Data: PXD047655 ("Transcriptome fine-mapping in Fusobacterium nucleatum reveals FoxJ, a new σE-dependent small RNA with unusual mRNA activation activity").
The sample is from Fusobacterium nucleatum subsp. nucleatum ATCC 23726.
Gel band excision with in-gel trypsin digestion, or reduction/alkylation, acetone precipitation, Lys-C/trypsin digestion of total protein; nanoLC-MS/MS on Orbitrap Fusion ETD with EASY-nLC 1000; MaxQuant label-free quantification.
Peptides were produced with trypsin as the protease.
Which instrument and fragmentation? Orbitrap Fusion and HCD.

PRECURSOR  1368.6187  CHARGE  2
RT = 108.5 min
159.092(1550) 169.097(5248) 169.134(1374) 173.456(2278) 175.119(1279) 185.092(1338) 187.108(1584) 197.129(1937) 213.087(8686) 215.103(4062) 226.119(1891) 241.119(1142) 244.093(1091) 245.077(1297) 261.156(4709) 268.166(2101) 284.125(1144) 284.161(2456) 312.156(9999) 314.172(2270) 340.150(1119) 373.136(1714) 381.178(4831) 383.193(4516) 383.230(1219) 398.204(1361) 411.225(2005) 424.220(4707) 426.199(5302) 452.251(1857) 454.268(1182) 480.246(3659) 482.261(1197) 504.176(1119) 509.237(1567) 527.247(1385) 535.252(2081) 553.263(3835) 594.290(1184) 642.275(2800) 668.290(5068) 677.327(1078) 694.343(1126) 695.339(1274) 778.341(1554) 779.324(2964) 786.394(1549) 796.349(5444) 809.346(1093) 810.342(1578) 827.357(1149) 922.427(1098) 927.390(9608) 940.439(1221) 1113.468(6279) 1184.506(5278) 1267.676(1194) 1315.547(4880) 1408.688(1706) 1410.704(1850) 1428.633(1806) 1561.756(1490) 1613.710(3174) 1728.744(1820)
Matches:
1. VDVPAPDVNTN[Deamidated]GQIMAWMQDEYNK 0.95
Mods: deamidation on N11
Chemical formula: C118H178N30O41S2
Calculated mass: 2735.2207 Da
Error: +0.8 ppm
Matched intensity: 82%
Cleavages seen: 17 of 23
From protein: Glutamate dehydrogenase (gluD, D5RE87)
Organism: Fusobacterium nucleatum
Residues the ladder does not order: V1-D2, P6-D7, V8-T10, G12-Q13, N23-K24
Matched peaks:
159.092(1550) [Imm-W] 169.097(5248) [int(PA)] 169.134(1374) [int(VP-CO)] 173.456(2278) [?] 175.119(1279) [?] 185.092(1338) [int(PD-CO)] 187.108(1584) [a2] 197.129(1937) [int(VP)] 213.087(8686) [int(PD)] 215.103(4062) [b2] 226.119(1891) [?] 241.119(1142) [?] 244.093(1091) [int(QD)] 245.077(1297) [int(DE)] 261.156(4709) [y2] 268.166(2101) [int(VPA)] 284.125(1144) [int(APD)] 284.161(2456) [?] 312.156(9999) [int(DVP)] 314.172(2270) [b3] 340.150(1119) [?] 373.136(1714) [int(QDE)] 381.178(4831) [int(PAPD)] 383.193(4516) [int(DVPA)] 383.230(1219) [a4] 398.204(1361) [?] 411.225(2005) [b4] 424.220(4707) [y3] 426.199(5302) [int(PDVN)] 452.251(1857) [?] 454.268(1182) [a5] 480.246(3659) [int(PAPDV)] 482.261(1197) [b5] 504.176(1119) [int(MQDE)] 509.237(1567) [?] 527.247(1385) [int(PDVNT)] 535.252(2081) [y4-H2O] 553.263(3835) [y4] 594.290(1184) [int(PAPDVN)] 642.275(2800) [int(PDVNTN[Deamidated])] 668.290(5068) [y5] 677.327(1078) [?] 694.343(1126) [b7] 695.339(1274) [?] 778.341(1554) [y6-H2O] 779.324(2964) [y6-NH3] 786.394(1549) [?] 796.349(5444) [y6] 809.346(1093) [?] 810.342(1578) [?] 827.357(1149) [?] 922.427(1098) [?] 927.390(9608) [y7] 940.439(1221) [?] 1113.468(6279) [y8] 1184.506(5278) [y9] 1267.676(1194) [?] 1315.547(4880) [y10] 1408.688(1706) [?] 1410.704(1850) [?] 1428.633(1806) [y11] 1561.756(1490) [?] 1613.710(3174) [y13] 1728.744(1820) [y14]